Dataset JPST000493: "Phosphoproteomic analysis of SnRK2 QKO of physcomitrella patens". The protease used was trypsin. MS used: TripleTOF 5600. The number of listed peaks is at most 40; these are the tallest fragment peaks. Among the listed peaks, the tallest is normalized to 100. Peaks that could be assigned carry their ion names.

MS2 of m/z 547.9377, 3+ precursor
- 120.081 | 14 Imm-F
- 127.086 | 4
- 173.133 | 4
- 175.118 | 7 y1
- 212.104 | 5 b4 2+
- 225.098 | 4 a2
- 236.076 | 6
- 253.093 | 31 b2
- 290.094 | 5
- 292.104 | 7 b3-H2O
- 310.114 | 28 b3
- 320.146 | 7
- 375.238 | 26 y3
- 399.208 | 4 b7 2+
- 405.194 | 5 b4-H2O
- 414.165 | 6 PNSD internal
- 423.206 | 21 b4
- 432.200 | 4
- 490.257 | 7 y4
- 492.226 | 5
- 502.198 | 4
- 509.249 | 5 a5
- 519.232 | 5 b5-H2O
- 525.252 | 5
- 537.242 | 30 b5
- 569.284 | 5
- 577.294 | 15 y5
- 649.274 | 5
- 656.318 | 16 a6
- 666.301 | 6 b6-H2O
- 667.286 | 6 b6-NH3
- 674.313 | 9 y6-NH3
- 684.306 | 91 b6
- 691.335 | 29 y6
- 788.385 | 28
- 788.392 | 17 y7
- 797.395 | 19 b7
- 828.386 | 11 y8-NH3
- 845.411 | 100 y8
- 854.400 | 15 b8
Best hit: DHGLNFIGPNSDSIR
Reliability: almost certain, 99%
Molecular formula: C70H108N22O24
Precursor mass error: +0.4 ppm